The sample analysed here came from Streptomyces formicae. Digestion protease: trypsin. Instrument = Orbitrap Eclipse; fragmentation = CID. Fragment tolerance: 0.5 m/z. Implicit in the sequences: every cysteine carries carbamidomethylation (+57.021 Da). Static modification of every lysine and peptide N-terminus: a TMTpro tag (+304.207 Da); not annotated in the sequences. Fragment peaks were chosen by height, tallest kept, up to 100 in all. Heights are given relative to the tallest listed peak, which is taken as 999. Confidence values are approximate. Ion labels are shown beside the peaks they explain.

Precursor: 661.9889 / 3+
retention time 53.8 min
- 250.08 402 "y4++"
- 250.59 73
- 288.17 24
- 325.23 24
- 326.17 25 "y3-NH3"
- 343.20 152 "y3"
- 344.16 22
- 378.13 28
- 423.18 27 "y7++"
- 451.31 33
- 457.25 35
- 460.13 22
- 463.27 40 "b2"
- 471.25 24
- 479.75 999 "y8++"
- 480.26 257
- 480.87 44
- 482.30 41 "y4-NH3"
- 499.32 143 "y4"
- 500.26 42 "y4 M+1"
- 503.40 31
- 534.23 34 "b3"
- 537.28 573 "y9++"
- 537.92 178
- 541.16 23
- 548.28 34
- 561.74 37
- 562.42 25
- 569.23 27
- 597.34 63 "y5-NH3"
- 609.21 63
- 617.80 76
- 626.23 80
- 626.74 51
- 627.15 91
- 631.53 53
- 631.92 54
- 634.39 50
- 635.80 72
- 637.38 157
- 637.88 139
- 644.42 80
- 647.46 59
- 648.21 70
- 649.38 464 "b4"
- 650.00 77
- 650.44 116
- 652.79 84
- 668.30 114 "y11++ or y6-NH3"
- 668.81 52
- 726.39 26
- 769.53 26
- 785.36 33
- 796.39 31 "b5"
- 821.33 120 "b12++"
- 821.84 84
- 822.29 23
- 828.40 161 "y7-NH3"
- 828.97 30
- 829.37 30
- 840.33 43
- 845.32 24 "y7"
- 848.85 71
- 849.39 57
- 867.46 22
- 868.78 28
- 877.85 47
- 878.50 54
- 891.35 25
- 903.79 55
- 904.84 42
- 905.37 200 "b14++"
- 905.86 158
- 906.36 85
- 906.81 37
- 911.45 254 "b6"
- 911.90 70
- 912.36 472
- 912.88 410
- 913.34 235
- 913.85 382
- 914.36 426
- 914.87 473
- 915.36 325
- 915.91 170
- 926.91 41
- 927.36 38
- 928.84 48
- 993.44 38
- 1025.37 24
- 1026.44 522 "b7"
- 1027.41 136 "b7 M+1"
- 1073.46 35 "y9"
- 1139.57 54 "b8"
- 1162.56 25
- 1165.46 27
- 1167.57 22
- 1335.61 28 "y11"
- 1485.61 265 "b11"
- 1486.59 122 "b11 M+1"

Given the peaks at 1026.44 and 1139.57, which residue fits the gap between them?
The distance between the peaks is 113.13, which fits the residue mass of leucine or isoleucine (L/I), 113.08.

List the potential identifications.
GTADFDDICADRPAR (99%)

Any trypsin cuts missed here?
There are none.

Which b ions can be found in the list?
b2, b3, b4, b5, b6, b7, b8, b11, b12 and b14.

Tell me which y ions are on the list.
y3, y4, y7, y8, y9 and y11.

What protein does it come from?
Secreted protein (KY5_2394, A0A291Q731), residues 86 to 100.